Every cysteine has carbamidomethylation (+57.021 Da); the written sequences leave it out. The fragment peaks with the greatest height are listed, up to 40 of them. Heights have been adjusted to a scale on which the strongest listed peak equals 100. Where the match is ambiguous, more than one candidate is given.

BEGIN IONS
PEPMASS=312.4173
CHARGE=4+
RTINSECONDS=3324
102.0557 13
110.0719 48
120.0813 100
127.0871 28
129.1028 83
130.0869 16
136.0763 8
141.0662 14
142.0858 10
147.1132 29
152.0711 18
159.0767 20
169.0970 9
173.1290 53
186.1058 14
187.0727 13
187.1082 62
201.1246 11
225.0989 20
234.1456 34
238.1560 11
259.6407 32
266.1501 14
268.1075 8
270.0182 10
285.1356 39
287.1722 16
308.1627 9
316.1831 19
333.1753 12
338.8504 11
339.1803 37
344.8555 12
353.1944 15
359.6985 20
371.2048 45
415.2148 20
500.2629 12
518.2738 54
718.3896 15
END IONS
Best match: DVKGESLFHSK [99%]
Mods: none | Elemental formula: C55H87N15O18 | Theoretical neutral mass: 1245.6354 Da | Precursor error: +3.8 ppm | Bonds covered: 7 of 10 | Protein's organism: Homo sapiens
Explained peaks:
imm(F) 120.08
y1-H2O 129.10
a2 187.11
y4 518.27
internal-SL-CO 173.13
imm(H) 110.07
y3 371.20
internal-FH 285.14
y2 234.15
y4++ 259.64
y1 147.11
internal-HS 225.10
y7-H2O++ 415.21
y6++ 359.70
internal-GE-CO 159.08
y5++ 316.18
y1-NH3 130.09
y3-H2O 353.19
y6 718.39
y3++ 186.11
internal-GE 187.07
imm(E) 102.06
y9+++ 344.86
y4-H2O 500.26
internal-SL 201.12
precursor-NH3++++ 308.16

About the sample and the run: Biological source: Homo sapiens. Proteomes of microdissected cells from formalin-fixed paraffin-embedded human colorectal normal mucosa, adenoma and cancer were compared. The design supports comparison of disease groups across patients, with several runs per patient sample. Sample details: material: colorectal tissue, microdissected cells (FFPE); clinical group: adenoma. Digested with trypsin. Fragmentation = HCD.